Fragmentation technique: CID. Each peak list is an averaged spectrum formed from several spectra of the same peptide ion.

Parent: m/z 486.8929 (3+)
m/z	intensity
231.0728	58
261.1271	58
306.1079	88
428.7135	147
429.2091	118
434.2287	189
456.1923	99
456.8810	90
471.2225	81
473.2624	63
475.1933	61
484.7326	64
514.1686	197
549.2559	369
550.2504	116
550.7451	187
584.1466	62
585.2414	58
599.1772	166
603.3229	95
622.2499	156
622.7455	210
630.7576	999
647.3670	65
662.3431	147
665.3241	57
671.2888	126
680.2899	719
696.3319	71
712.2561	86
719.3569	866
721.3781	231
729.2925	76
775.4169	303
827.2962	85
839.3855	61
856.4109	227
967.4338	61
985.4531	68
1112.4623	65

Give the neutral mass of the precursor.
Multiplying (m/z − 1.00728) by 3 gives a neutral mass of 1457.657 Da.

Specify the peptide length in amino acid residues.
Residues: 13.

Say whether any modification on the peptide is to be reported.
The answer is yes: carbamidomethylation on C3.

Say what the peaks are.
| m/z | ion |
|---|---|
| 630.76 | y11++ |
| 719.36 | y7 |
| 680.29 | y12++ |
| 549.26 | y5 |
| 856.41 | y8 |
| 622.75 | y11-NH3++ isotope |
| 434.23 | y4 |
| 550.75 | y10++ |
| 622.25 | y11-NH3++ |
| 428.71 | y8++ |
| 662.34 | y6 |
| 671.29 | y12-H2O++ |
| 429.21 | y8++ isotope |
| 550.25 | y5 isotope |
| 985.45 | y9 |
| 967.43 | y9-H2O |
| 839.39 | y8-NH3 |

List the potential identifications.
- VVC[Carbamidomethyl]DEHGIDTTGR, 0.99

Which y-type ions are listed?
y4, y5, y6, y7, y8, y9, y10, y11 and y12.